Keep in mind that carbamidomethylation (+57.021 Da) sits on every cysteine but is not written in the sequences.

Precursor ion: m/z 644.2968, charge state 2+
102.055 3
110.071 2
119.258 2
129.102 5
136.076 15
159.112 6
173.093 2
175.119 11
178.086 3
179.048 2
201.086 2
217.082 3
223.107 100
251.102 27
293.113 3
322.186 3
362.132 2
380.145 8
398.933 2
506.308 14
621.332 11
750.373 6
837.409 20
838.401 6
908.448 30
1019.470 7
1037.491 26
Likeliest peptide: SYEASEDALFR
Certainty: very high
Chemical formula: C56H82N14O21; Mass error: +0.9 ppm; Bond coverage: 8 of 10; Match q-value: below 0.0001; Protein: Two-component response regulator cenR (cenR, A0A0H3CEJ4); Position in protein: 123-133; Species: Caulobacter vibrioides; Neutral mass: 1286.579 Da
Identified fragments: [(102.055, "immonium E"), (136.076, "immonium Y"), (173.093, "internal EA-28"), (175.119, "y1"), (201.086, "internal EA"), (217.082, "internal SE"), (223.107, "a2"), (251.102, "b2"), (293.113, "internal YE"), (322.186, "y2"), (362.132, "b3-18"), (380.145, "b3"), (506.308, "y4"), (621.332, "y5"), (750.373, "y6"), (837.409, "y7"), (908.448, "y8"), (1019.470, "y9-18"), (1037.491, "y9")]

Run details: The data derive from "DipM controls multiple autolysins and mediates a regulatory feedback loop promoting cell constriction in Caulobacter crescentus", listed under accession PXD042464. organism=Caulobacter vibrioides. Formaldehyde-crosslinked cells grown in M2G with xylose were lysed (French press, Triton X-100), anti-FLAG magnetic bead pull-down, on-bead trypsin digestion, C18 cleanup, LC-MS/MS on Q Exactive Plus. Sample details: strain: NA1000 derivative; material: cells; extract: anti-FLAG co-immunoprecipitation after formaldehyde crosslinking. Digestion of the proteins employed trypsin. Spectra were acquired by HCD fragmentation; the instrument was Q Exactive Plus.